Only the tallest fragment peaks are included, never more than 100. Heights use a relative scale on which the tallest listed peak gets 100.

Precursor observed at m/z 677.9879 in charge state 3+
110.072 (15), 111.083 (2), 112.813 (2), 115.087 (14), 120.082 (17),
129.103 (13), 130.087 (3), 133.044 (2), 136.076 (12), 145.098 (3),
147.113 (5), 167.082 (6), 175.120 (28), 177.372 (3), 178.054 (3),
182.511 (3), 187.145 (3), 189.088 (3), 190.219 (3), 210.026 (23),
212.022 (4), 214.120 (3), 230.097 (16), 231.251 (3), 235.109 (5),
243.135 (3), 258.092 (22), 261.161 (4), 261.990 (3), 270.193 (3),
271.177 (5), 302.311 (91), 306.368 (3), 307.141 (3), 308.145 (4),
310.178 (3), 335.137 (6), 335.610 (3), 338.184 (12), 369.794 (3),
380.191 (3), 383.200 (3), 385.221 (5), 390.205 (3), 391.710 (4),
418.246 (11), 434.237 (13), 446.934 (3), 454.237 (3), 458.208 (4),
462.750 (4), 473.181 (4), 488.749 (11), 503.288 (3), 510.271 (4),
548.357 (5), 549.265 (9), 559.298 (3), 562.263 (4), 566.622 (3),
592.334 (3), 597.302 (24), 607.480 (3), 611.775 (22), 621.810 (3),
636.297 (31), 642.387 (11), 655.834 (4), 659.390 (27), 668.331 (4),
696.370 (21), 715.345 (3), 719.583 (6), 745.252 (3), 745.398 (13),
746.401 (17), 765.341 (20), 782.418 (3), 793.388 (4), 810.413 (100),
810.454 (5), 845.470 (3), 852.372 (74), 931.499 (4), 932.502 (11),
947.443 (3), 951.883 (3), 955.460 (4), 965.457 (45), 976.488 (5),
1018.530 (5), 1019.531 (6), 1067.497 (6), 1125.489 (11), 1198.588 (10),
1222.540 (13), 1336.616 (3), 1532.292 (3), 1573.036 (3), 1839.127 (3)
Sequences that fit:
1) LRDPDVNPC[+57.0215]LSESDASTR | 99%
PTMs: carbamidomethylation on C9
Molecular formula: C81H134N26O33S
Calculated mass: 2030.9327 Da
Precursor mass error: +4.5 ppm
Share of listed intensity explained: 48%
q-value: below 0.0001
From protein: Coiled-coil-helix-coiled-coil-helix domain-containing protein 7 (CHCHD7, Q17Q91)
Location: 8-25
Protein's organism: Bos taurus
Residues the ladder does not order: L1-R2, P4-D5, A15-T17
Identified fragments:
133.044	imm(C(cam))
175.120	y1
189.088	internal ST
214.120	internal VN
230.097	internal PC[+57.0215]-CO
258.092	internal PC[+57.0215]
270.193	b2
385.221	b3
434.237	y4
454.237	b8++
458.208	internal PC[+57.0215]LS
549.265	y5
597.302	b5
611.775	y11++
636.297	y6
696.370	b6
765.341	y7
782.418	a7
793.388	b7-NH3
810.413	b7
852.372	y8
947.443	y9-H2O
965.457	y9
1067.497	b9
1125.489	y10
1222.540	y11

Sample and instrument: The sample was prepared from Bos taurus. Protease used: trypsin. Instrument used: Q Exactive.